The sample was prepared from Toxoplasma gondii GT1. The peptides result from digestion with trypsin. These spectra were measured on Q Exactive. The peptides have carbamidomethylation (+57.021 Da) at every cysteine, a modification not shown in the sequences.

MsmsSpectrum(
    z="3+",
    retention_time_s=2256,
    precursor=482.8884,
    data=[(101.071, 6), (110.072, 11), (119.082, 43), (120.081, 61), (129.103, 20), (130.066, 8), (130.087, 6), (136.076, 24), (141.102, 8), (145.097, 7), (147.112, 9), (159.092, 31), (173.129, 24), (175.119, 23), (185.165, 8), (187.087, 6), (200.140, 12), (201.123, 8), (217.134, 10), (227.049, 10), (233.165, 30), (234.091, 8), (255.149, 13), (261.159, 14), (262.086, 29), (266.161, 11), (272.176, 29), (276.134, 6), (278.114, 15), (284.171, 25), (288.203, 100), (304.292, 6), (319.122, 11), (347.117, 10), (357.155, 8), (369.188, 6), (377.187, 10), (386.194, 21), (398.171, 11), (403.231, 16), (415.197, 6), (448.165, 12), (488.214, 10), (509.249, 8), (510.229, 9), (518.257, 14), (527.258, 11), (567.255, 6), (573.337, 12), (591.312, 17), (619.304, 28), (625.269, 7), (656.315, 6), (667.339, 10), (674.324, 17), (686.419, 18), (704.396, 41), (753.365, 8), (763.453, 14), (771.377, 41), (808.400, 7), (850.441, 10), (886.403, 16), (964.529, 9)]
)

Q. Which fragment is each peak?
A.
y1 +K 147.112
y2 +H 284.171
y4 +QD 527.258
y5 +F 674.324
y6 +P 771.377
y6++ 386.194
y7 +D 886.403
b2 +TC 262.086
b3 +W 448.165
y1-H2O 129.103
y1-NH3 130.087
y2-H2O 266.161
y4-H2O 509.249
y4-NH3 510.229
y5-H2O 656.315
y6-H2O 753.365
y6-H2O++ 377.187
a2 234.091
int. WID 415.197
int. DPFQ 488.214
int. PFQDH 625.269
Imm-Q 101.071
Imm-H 110.072
Imm-F 120.081
Imm-W 159.092

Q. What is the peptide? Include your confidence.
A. TCWIDPFQDHK (confident)
Probably co-isolated: GKEDHIAVLVGSVTDDIR (4+, m/z 481.76): y1 175.119, y2 288.203, y3 403.231, y4 518.257, b5 567.255, y5 619.304, b8 850.441